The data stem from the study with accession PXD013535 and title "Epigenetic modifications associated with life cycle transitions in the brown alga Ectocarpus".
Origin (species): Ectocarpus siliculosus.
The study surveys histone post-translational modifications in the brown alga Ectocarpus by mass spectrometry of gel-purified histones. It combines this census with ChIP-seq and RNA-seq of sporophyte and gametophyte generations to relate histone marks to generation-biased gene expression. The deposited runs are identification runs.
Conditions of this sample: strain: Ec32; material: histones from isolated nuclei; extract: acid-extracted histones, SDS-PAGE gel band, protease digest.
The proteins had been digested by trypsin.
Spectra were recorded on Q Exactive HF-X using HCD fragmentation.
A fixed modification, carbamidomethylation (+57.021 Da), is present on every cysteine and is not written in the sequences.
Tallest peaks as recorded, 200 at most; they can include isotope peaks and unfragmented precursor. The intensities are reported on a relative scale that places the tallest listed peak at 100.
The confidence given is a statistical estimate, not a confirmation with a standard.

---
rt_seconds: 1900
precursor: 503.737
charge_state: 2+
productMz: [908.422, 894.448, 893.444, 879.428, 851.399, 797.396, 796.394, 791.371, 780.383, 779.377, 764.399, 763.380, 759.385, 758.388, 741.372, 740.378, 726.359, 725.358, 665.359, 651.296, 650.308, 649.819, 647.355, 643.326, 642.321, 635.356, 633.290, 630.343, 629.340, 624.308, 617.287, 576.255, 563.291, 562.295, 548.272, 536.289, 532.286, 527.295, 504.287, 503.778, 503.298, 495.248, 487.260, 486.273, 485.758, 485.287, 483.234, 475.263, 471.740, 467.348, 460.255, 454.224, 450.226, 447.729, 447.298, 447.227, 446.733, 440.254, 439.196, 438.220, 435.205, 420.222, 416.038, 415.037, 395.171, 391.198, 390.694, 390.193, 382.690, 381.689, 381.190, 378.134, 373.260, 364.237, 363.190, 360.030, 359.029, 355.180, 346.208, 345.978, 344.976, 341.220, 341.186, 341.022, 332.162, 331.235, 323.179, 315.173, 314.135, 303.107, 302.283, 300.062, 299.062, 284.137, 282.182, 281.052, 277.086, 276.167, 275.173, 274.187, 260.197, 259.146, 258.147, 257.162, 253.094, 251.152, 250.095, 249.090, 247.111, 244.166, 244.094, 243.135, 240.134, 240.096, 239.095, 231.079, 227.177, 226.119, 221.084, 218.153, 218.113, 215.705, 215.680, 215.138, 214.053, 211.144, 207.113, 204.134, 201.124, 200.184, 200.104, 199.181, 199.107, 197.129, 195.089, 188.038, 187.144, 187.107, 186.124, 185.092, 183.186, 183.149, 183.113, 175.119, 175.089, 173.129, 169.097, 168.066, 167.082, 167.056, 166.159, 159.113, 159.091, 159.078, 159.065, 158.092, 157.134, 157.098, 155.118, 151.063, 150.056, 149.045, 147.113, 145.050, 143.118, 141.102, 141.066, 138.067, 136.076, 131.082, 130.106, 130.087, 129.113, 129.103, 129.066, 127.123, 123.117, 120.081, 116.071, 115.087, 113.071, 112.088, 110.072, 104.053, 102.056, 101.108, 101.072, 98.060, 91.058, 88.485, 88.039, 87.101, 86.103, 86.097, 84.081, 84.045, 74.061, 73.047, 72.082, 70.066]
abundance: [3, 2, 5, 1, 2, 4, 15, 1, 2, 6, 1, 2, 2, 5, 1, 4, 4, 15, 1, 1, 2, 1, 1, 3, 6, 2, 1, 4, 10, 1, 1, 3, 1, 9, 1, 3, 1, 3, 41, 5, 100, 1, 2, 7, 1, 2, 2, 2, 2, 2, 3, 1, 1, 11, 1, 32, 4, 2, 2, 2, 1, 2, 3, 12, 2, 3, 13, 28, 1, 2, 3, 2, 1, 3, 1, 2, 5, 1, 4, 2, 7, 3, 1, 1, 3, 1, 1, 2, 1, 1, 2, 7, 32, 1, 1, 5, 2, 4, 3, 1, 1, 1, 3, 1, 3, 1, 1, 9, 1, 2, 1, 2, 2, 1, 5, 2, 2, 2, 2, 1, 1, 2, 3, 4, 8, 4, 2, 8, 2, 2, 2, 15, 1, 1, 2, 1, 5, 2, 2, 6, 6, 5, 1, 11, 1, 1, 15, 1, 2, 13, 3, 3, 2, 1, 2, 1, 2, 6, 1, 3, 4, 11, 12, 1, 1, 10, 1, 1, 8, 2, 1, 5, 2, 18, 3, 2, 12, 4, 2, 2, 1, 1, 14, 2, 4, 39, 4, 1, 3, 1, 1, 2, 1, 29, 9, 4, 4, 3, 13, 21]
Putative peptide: TM[+15.9949]EPWAQK
Est. probability: 0.90
Next best: none close
Modified residues: oxidation on M2
Chemical formula: C44H67N11O14S
Calculated mass: 1005.4590 Da
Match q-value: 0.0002
Protein match: SH3 domain-containing protein (Esi_0131_0026, D8LEH1)
Organism: Ectocarpus siliculosus
Measured neutral mass: 1005.459 Da
Annotation: 70.066 -> immonium P, 74.061 -> a1+, 84.045 -> immonium E-H2O, 84.081 -> immonium K-NH3, 101.072 -> immonium Q, 101.108 -> immonium K, 102.056 -> immonium E, 104.053 -> immonium M, 129.103 -> y1-H2O+, 130.087 -> y1-NH3+, 130.106 -> y1-H2O+ isotope, 147.113 -> y1+, 159.091 -> immonium W, 185.092 -> b2-CH4SO+, 231.079 -> b2-H2O+, 249.090 -> b2+, 250.095 -> b2+ isotope, 257.162 -> y2-H2O+, 258.147 -> y2-NH3+, 275.173 -> y2+, 314.135 -> b3-CH4SO+, 315.173 -> y5++, 346.208 -> y3+, 378.134 -> b3+, 471.740 -> parent-CH4SO++, 532.286 -> y4+, 629.340 -> y5+, 630.343 -> y5+ isotope, 740.378 -> y6-H2O+, 758.388 -> y6+, 759.385 -> y6+ isotope
Looks chimeric with: IPAYSNSVR, charge 2, m/z 503.77; its peaks: 175.119 -> y1+, 211.144 -> b2+, 274.187 -> y2+, 282.182 -> b3+, 475.263 -> y4+, 562.295 -> y5+, 725.358 -> y6+, 796.394 -> y7+, 893.444 -> y8+